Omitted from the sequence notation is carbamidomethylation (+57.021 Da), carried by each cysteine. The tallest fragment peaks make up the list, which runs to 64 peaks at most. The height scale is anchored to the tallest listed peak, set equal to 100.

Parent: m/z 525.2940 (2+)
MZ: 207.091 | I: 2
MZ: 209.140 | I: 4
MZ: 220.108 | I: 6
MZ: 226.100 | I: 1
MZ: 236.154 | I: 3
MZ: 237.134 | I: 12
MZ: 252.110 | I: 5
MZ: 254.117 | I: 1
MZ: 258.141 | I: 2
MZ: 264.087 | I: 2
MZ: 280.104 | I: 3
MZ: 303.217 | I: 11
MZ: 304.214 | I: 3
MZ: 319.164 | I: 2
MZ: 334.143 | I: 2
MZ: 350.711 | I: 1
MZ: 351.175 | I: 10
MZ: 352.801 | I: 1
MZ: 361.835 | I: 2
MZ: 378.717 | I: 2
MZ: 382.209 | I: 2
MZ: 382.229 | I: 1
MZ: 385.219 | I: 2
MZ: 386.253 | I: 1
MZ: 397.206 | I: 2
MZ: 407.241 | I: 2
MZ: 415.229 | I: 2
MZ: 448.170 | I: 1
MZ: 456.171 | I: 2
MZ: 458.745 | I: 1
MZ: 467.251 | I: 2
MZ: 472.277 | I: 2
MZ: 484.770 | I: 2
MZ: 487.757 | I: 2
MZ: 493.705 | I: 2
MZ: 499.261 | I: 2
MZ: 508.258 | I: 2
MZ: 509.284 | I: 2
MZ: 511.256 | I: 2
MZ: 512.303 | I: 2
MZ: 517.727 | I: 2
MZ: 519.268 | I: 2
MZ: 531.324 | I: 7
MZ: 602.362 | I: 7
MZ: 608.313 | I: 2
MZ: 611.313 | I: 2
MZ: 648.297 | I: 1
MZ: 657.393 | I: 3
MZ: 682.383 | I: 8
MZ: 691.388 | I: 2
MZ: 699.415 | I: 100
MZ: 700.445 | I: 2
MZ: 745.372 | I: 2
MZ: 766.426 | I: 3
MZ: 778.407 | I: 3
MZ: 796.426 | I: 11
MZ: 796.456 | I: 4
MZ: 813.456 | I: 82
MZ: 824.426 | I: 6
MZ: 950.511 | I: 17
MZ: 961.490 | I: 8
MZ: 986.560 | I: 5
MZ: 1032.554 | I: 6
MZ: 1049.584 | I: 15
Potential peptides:
- VHNPAVEKR (confidence 0.99)
Formula: C45H76N16O13; Calculated mass: 1048.5778 Da; Error: -4.1 ppm; Bonds covered: 6 of 8; Protein match: 5-methyltetrahydropteroyltriglutamate--homocysteine methyltransferase (metE, Q8X8L5); Order not fixed by the main ion series: V6-E7, K8-R9
Peak assignments:
699.415	y6+
813.456	y7+
950.511	y8+
1049.584	parent+
237.134	b2+
303.217	y2+
796.426	y7-NH3+
351.175	b3+
682.383	y6-NH3+
602.362	y5+
531.324	y4+
252.110	internal HN
209.140	a2+
397.206	internal PAVE
415.229	y3-NH3+
382.209	internal NPAV
467.251	y8-NH3++
519.268	b5+

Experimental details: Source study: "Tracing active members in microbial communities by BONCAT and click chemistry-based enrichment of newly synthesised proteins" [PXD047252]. Species listed for the study: Saccharomyces cerevisiae and Escherichia coli str. K-12 substr. W3110. The sample: extract: newly synthesised protein eluate (amino acid-blocked streptavidin beads). For digestion, trypsin was used. Instrument used: Bruker Daltonics timsTOF series.